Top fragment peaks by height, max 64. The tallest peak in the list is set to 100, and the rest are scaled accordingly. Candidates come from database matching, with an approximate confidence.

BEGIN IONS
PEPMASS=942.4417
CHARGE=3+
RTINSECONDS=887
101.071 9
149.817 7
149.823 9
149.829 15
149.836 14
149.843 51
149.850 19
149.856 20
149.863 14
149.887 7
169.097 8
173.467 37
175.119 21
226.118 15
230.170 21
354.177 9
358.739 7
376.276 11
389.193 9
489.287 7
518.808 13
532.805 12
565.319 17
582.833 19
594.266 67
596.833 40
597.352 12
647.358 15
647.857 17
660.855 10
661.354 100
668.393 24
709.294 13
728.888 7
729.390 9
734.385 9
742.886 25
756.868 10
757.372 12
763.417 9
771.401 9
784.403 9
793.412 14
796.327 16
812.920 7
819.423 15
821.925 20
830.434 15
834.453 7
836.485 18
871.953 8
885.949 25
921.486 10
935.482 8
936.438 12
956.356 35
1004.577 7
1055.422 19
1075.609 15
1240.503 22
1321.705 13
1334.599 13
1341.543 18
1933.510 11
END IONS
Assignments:
imm(Q)	101.071
y1	175.119
tag ion	230.170
b2^2	358.739
b5^2	489.287
b6^2	532.805
y5	594.266
b7^2	596.833
b8^2	661.354
y6	709.294
b9^2	742.886
b10-H2O^2	784.403
b10^2	793.412
y7	796.327
b11-H2O^2	812.920
b11^2	821.925
b12^2	885.949
b13^2	935.482
p-H2O^3	936.438
y8	956.356
y9	1055.422
y11	1240.503
b8	1321.705
y12	1341.543
Sequence: (tmt)-K(tmt)ESSSSQEYTGQVC(cam)SN(deam)C(cam)GTTR
P(correct): 0.99
Explained intensity: 49% | Bonds covered: 14 of 20 | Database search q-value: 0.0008 | Organism: Chaetomium thermophilum | Residues the ladder does not order: K1-E2, C17-T20

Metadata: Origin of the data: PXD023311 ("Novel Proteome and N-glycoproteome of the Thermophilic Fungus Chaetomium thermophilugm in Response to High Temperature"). The sample was obtained from Thermochaetoides thermophila. Recorded for this sample: strain: CGMCC 3.17990; material: mycelium; medium: CCM medium; time: 3 days growth; temperature: 30, 50 and 55 °C mixed in one TMT set; fraction: 3. The sample was digested using trypsin. Instrument: Q Exactive Plus, HCD.